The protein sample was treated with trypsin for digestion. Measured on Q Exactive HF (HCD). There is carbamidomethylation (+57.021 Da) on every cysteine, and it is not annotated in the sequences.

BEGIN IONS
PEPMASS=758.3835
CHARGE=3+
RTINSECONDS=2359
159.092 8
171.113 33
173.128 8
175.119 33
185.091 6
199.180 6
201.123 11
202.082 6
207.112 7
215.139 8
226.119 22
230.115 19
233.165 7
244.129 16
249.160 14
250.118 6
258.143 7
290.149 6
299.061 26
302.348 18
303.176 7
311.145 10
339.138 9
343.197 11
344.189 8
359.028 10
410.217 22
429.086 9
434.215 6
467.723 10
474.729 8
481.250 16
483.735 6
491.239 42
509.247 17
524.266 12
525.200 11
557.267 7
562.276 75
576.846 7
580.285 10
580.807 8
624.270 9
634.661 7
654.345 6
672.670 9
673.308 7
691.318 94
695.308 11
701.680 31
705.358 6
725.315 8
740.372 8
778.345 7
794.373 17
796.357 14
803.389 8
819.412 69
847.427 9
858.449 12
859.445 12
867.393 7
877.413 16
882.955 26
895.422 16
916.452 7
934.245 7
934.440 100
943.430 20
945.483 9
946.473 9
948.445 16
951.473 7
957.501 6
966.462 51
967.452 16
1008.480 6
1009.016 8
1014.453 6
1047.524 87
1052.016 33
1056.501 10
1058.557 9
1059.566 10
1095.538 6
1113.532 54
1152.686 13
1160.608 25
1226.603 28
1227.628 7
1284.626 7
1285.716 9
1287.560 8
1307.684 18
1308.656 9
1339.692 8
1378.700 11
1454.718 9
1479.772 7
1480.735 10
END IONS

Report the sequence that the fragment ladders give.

The 3+ precursor at m/z 758.3835 corresponds to a neutral mass of 2272.129 Da.

y series, read from the C-terminus, starting from water plus a proton (19.018):
y1 175.119: +156.101 = R
y2 303.176: +128.057 = Q
y3 434.215: +131.039 = M
y4 491.239: +57.024 = G
y5 562.276: +71.037 = A
y6 691.318: +129.042 = E
y7 819.412: +128.094 = K
y8 934.440: +115.028 = D
y9 1047.524: +113.084 = L/I
y10 1160.608: +113.084 = L/I
y11 1307.684: +147.076 = F
y13 1479.772: +172.088 = possibly A + T
MH+ exceeds the last y ion by 793.36, corresponding to an unassigned stretch

In the b series, reading runs from the N-terminus and begins at a proton (1.007):
b2 171.113: +170.106 = possibly A + V, or G + L/I
b3 258.143: +87.030 = S
b? 509.247: +251.104 = possibly H + N
b? 580.285: +71.038 = A
b? 695.308: +115.023 = D
b? 794.373: +99.065 = V
b? 895.422: +101.049 = T
b? 966.462: +71.040 = A
b? 1113.532: +147.070 = F
b? 1226.603: +113.071 = L/I
b? 1339.692: +113.089 = L/I
b? 1454.718: +115.026 = D

So far the sequence reads <170.106>S<251.104>ADVTAFLLDKEAGMQR, with masses in place of the unread parts. L is written for L/I.

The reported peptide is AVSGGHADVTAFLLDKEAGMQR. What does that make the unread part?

170.106 = AV (calculated 170.106)
251.104 = GGH (calculated 251.102)
Peptide mass: 2272.127 Da (calculated).

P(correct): 0.99
Interpreted peaks:
m/z 171.113: b2
m/z 173.128: int. VT-CO
m/z 175.119: y1
m/z 201.123: int. VT
m/z 202.082: int. SGG
m/z 244.129: int. DK
m/z 258.143: b3
m/z 303.176: y2
m/z 339.138: int. SGGH
m/z 410.217: y7(2+)
m/z 434.215: y3
m/z 467.723: y8(2+)
m/z 474.729: b11-H2O(2+)
m/z 481.250: a6
m/z 483.735: b11(2+)
m/z 491.239: y4
m/z 509.247: b6
m/z 524.266: y9(2+)
m/z 557.267: b12(2+)
m/z 562.276: y5
m/z 580.285: b7
m/z 580.807: y10(2+)
m/z 654.345: y11(2+)
m/z 672.670: y19(3+)
m/z 673.308: y6-H2O
m/z 691.318: y6
m/z 695.308: b8
m/z 701.680: y20(3+)
m/z 740.372: y13(2+)
m/z 794.373: b9
m/z 819.412: y7
m/z 847.427: y15(2+)
m/z 877.413: b10-H2O
m/z 882.955: y16(2+)
m/z 895.422: b10
m/z 934.440: y8
m/z 948.445: b11-H2O
m/z 951.473: y17(2+)
m/z 966.462: b11
m/z 1047.524: y9
m/z 1052.016: y20(2+)
m/z 1095.538: b12-H2O
m/z 1113.532: b12
m/z 1160.608: y10
m/z 1226.603: b13
m/z 1307.684: y11
m/z 1339.692: b14
m/z 1378.700: y12
m/z 1454.718: b15
m/z 1479.772: y13